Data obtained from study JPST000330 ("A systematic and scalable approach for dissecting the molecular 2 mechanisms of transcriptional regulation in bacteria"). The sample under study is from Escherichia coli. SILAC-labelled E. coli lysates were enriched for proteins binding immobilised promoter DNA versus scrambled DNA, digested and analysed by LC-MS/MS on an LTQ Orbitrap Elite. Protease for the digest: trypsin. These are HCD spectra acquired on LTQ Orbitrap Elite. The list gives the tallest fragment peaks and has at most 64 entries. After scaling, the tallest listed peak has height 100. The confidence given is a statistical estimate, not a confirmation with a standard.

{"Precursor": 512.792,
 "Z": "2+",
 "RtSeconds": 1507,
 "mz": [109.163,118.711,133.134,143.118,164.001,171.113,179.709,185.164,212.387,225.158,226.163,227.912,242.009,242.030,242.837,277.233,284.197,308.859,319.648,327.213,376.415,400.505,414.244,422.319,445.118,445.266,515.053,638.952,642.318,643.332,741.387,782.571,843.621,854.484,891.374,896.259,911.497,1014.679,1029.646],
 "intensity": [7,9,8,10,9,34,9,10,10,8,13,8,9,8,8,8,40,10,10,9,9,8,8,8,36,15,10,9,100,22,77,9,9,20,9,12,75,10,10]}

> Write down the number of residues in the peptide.
Peptide length = 10 residues.

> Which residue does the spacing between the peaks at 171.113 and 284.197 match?
Gap 113.084: leucine or isoleucine (L/I), residue mass 113.084.

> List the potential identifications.
IGLVGEETAK[+8.0142] 99%

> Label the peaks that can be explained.
226.163 y2, 327.213 y3, 642.318 y6, 741.387 y7, 854.484 y8, 911.497 y9, 171.113 b2, 284.197 b3, 143.118 a2, 643.332 y6 iso1

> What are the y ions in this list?
y2, y3, y6, y7, y8 and y9.

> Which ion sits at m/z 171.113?
Ion: b2. m/z: 171.113. Corresponds to the first 2 residues (IG), charge 1+.

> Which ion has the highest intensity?
The ion observed at m/z 642.318 is y6. It represents the last 6 residues (GEETAK), charge 1+.